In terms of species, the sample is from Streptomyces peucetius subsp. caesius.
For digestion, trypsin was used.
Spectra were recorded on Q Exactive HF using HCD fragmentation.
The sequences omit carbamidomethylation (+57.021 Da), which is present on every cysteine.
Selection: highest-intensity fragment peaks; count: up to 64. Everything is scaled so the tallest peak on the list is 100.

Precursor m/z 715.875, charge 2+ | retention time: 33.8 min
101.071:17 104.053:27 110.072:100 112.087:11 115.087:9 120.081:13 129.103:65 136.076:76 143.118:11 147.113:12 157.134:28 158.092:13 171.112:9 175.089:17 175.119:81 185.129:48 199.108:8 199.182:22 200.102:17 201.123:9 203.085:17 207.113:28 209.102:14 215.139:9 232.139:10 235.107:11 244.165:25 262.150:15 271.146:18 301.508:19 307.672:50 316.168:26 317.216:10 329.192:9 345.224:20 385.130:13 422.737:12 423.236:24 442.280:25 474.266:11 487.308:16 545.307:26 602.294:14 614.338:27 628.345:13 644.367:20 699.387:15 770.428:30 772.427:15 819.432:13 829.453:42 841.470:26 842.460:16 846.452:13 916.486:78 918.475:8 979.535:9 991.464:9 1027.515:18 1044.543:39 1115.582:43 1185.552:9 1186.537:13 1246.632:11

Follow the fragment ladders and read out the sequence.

The precursor, m/z 715.875 with charge state 2+, has neutral mass 1429.735 Da.

Reading the y ions from the C-terminus, with water plus a proton (19.018) as the start:
y1 175.119: +156.101 = R
y3 345.224: +170.105 = a gap consistent with A + V, or G + L/I
y4 474.266: +129.042 = E
y5 545.307: +71.041 = A
y6 644.367: +99.060 = V
y7 772.427: +128.060 = Q
y8 829.453: +57.026 = G
y9 916.486: +87.033 = S
y10 1044.543: +128.057 = Q
y11 1115.582: +71.039 = A
y12 1246.632: +131.050 = M
MH+ - last y ion: 184.11 = a gap consistent with A + L/I

Reading the b ions from the N-terminus, with a proton (1.007) as the start:
b2 185.129: +184.122 = a gap consistent with A + L/I
b3 316.168: +131.039 = M
b? 602.294: +286.126 = an unresolved gap

So far the sequence reads (184.122 Da)MAQSGQVAE(170.105 Da)R, with masses in place of the unread parts.

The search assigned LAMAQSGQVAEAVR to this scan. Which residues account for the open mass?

184.122: LA, 184.121 by calculation
170.105: AV, 170.106 by calculation
The whole peptide comes to 1429.735 Da, against 1429.735 measured.

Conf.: 99%
Fragment ions:
- 175.119: y1
- 345.224: y3
- 474.266: y4
- 545.307: y5
- 644.367: y6
- 772.427: y7
- 829.453: y8
- 916.486: y9
- 1044.543: y10
- 1115.582: y11
- 1246.632: y12
- 185.129: b2
- 316.168: b3
- 602.294: b6
- 158.092: y1-NH3
- 1027.515: y10-NH3
- 157.134: a2
- 101.071: imm Q
- 104.053: imm M
- 112.087: imm R-NH3